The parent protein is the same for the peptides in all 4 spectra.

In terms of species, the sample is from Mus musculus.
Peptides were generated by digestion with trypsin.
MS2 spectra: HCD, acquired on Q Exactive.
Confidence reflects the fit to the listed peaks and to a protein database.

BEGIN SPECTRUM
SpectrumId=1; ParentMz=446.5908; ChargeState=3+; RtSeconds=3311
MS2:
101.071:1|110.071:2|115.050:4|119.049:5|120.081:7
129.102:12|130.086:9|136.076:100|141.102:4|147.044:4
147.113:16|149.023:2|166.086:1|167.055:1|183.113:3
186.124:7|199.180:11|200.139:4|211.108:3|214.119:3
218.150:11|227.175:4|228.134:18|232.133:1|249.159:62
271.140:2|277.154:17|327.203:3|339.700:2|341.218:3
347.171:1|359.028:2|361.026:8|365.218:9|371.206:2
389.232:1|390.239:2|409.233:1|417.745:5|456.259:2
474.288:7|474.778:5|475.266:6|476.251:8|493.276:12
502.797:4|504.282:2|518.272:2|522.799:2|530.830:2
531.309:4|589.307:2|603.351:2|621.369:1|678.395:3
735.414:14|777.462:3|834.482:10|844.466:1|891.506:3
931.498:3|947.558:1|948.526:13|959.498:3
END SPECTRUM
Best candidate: YIINVK[GG]QFAK, probability 99%
Identified fragments: imm(Q) (101.071), imm(F) (120.081), y1-H2O (129.102), y1-NH3 (130.086), imm(Y) (136.076), y1 (147.113), y3++ (183.113), NV-CO internal (186.124), II-CO internal (199.180), y2-H2O (200.139), NV internal (214.119), y2 (218.150), II internal (227.175), IN internal (228.134), a2 (249.159), b2 (277.154), INV internal (327.203), IIN internal (341.218), QFA internal (347.171), y3 (365.218), K[GG]Q internal (371.206), b3 (390.239), y6-NH3++ (409.233), y6++ (417.745), NVK[GG] internal (456.259), y4-H2O (475.266), y4-NH3 (476.251), y4 (493.276), b4 (504.282), K[GG]QF internal (518.272), y8-NH3++ (522.799), y8++ (531.309), K[GG]QFA internal (589.307), b5 (603.351), y5 (735.414), y6 (834.482), y7-NH3 (931.498), y7 (948.526)

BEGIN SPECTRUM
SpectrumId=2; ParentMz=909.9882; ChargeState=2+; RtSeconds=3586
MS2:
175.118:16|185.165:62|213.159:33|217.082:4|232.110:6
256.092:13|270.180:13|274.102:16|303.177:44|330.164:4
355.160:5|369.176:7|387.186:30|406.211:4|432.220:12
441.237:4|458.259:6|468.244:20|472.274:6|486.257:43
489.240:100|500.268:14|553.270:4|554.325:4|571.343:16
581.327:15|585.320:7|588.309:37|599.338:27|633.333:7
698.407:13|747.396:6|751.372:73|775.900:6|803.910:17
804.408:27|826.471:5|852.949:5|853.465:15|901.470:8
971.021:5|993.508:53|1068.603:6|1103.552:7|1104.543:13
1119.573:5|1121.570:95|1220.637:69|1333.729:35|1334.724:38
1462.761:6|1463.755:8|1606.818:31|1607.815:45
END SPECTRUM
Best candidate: VIGSELVQK[GG]YVGEGAR, probability 99%
Identified fragments: y1 (175.118), a2 (185.165), b2 (213.159), SE internal (217.082), GSE-H2O internal (256.092), b3 (270.180), GSE internal (274.102), y3 (303.177), SEL internal (330.164), IGSE internal (387.186), y4 (432.220), a5 (458.259), b5-H2O (468.244), b5 (486.257), y5 (489.240), a6 (571.343), b6-H2O (581.327), y6 (588.309), b6 (599.338), VQK[GG]Y internal (633.333), b7 (698.407), y7 (751.372), y14++ (803.910), y14++ M+1 (804.408), b8 (826.471), parent-NH3++ (901.470), y8 (993.508), b9 (1068.603), y9-H2O (1103.552), y9-NH3 (1104.543), y9 (1121.570), y10 (1220.637), y11 (1333.729), y11 M+1 (1334.724), y12 (1462.761), y12 M+1 (1463.755), y14 (1606.818), y14 M+1 (1607.815)

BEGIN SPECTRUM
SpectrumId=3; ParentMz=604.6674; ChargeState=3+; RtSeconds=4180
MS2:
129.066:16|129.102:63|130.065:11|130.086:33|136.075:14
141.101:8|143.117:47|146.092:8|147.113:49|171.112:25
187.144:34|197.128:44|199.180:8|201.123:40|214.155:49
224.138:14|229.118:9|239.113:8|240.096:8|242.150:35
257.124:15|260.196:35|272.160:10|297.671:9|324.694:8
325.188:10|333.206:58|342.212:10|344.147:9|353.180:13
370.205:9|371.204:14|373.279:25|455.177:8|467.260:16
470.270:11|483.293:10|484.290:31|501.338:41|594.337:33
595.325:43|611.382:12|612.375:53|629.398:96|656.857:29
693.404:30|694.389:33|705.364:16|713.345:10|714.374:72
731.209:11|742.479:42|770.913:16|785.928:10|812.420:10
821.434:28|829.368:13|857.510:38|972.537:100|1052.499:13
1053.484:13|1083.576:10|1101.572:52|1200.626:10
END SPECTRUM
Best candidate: QIK[GG]QVEDDIQQLLK, probability 99%
Identified fragments: y1-H2O (129.102), y1-NH3 (130.086), y1 (147.113), y3++ (187.144), VE-CO internal (201.123), a2 (214.155), b2-H2O (224.138), VE internal (229.118), b2 (242.150), QQ internal (257.124), y2 (260.196), b4-H2O++ (297.671), VED internal (344.147), IQQ internal (370.205), K[GG]Q internal (371.204), y3 (373.279), b3-NH3 (467.260), K[GG]QV internal (470.270), IQQL internal (483.293), b3 (484.290), y4 (501.338), b4-H2O (594.337), b4-NH3 (595.325), y5-NH3 (612.375), y5 (629.398), b5-H2O (693.404), b5-NH3 (694.389), y6 (742.479), y12++ (785.928), y7 (857.510), y8 (972.537), b8-H2O (1052.499), b8-NH3 (1053.484), y9-H2O (1083.576), y9 (1101.572), y10 (1200.626)

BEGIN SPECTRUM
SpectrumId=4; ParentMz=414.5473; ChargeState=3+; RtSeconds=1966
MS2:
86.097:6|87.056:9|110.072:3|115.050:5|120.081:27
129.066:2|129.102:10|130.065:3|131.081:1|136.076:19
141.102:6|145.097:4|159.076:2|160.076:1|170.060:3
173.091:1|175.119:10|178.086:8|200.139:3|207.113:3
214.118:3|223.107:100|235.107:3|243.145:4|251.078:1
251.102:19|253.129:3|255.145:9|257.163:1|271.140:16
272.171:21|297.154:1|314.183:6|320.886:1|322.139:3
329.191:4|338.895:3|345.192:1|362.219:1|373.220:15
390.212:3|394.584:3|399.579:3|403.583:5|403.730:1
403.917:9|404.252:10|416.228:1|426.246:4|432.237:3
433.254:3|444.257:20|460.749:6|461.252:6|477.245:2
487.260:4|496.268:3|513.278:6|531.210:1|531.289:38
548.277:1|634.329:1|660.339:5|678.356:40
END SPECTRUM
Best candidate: SYAK[GG]FSATPR, probability 99%
Identified fragments: imm(F) (120.081), SA-CO internal (131.081), imm(Y) (136.076), AT-CO internal (145.097), SA internal (159.076), AT internal (173.091), y1 (175.119), YA-CO internal (207.113), y4-NH3++ (214.118), a2 (223.107), YA internal (235.107), b2 (251.102), y2-NH3 (255.145), y2 (272.171), AK[GG] internal (314.183), b3 (322.139), K[GG]F-CO internal (362.219), y3 (373.220), K[GG]F internal (390.212), y4-H2O (426.246), y4 (444.257), y7++ (460.749), AK[GG]F internal (461.252), YAK[GG] internal (477.245), y8-H2O++ (487.260), y8++ (496.268), y5-H2O (513.278), y5 (531.289), y6-H2O (660.339), y6 (678.356)

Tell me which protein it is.
26S proteasome regulatory subunit 7 (Psmc2, P46471).

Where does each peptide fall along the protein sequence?
QIKQVEDDIQQLLK (44-57), YIINVKQFAK (111-120), VIGSELVQKYVGEGAR (240-255), SYAKFSATPR (419-428).

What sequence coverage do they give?
50 of the 433 residues, or 12%.